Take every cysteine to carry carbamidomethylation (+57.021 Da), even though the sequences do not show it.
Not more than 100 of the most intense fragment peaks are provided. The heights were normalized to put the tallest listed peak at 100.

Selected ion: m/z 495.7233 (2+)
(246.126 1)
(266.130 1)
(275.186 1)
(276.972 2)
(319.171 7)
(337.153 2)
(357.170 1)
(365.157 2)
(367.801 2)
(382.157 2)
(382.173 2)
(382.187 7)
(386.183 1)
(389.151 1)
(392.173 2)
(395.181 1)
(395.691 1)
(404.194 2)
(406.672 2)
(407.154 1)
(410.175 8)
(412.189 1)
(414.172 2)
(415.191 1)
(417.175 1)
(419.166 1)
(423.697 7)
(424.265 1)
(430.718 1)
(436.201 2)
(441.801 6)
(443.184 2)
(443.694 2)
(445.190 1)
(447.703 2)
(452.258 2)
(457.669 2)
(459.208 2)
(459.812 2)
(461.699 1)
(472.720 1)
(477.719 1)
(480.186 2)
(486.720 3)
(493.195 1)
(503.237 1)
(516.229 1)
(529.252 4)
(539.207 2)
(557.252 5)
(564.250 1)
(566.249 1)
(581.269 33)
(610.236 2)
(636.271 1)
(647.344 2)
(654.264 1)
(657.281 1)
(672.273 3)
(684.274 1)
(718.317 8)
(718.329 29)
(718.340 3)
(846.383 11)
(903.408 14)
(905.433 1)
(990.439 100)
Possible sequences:
1. SGGAHFDGSR (99%)
Modified residues: none
Formula: C40H59N15O15
Calculated monoisotopic mass: 989.4315 Da
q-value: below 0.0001
Source protein: Peptidyl-prolyl cis-trans isomerase (BruAb1_1099, Q57D44)
Protein's organism: Brucella abortus
Residues whose order the peaks leave open: S9-R10
Marked peaks:
- 319.171: y3
- 365.157: b8++
- 382.187: a5
- 386.183: y7-H2O++
- 392.173: b5-H2O
- 395.181: y7++
- 407.154: FDGS internal
- 410.175: b5
- 415.191: y8-NH3++
- 417.175: y4-NH3
- 423.697: y8++
- 443.694: y9-NH3++
- 486.720: p-H2O++
- 529.252: a6
- 557.252: b6
- 564.250: y5-NH3
- 581.269: y5
- 654.264: b7-H2O
- 672.273: b7
- 718.329: y6
- 846.383: y8
- 903.408: y9
- 990.439: p

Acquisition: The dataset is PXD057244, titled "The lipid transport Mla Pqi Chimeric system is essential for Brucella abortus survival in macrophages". The sample material stems from Brucella abortus. Conditions of this sample: material: cell lysate; extract: Strep-tag affinity pull-down of MpcA (MagStrep XT beads). Protease: trypsin. Recorded on timsTOF Pro.